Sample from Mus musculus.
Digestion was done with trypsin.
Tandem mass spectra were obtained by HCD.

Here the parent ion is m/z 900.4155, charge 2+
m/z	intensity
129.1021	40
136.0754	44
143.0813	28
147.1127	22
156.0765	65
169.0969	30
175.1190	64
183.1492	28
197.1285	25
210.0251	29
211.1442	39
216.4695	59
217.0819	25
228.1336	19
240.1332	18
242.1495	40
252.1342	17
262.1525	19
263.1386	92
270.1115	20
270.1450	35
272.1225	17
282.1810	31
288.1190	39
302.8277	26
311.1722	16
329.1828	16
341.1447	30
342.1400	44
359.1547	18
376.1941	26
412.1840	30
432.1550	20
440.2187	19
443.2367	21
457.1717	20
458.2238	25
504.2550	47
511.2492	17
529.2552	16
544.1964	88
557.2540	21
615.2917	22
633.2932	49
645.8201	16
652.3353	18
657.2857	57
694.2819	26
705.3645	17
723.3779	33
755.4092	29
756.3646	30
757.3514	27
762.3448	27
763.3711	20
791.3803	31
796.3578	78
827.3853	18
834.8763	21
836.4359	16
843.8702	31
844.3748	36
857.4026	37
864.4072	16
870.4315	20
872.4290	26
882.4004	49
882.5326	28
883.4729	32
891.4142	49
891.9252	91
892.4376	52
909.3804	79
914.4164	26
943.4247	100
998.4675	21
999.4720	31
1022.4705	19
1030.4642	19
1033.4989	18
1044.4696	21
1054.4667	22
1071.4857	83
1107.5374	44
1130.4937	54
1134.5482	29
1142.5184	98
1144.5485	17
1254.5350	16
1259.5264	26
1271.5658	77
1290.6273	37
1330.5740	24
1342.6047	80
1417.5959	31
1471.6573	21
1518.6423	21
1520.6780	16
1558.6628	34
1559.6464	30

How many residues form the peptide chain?
18 residues.

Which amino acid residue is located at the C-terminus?
Histidine, symbol H.

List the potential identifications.
LPATSAESESAVISDGEH
Conf.: probable, 85%
Other possibilities: something unlisted - outside chance, 15%

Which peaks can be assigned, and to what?
y1+ at 156.08, a2+ at 183.15, b2+ at 211.14, internal PAT-H2O at 252.13, internal PAT at 270.15, b3+ at 282.18, internal SAE at 288.12, y3+ at 342.14, y4+ at 457.17, y5+ at 544.20, internal PATSAE at 557.25, b7-H2O+ at 652.34, y6+ at 657.29, y7+ at 756.36, y8+ at 827.39, y17-H2O++ at 834.88, y17++ at 843.87, y17++ isotope at 844.37, precursor-H2O++ at 891.41, y9+ at 914.42, b11+ at 1044.47, y11+ at 1130.49, y12+ at 1259.53, y13+ at 1330.57, y14+ at 1417.60, y15+ at 1518.64
Probably co-isolated: AAVSEAEAQFYEQNSR, 2+, precursor 900.41. Ions: b2+ at 143.08, y1+ at 175.12, b3+ at 242.15, y2+ at 262.15, b4+ at 329.18, y3+ at 376.19, b5+ at 458.22, y4+ at 504.26, y5+ at 633.29, y6+ at 796.36, b9+ at 857.40, y7+ at 943.42, y8+ at 1071.49, y9+ at 1142.52, y10+ at 1271.57, y11+ at 1342.60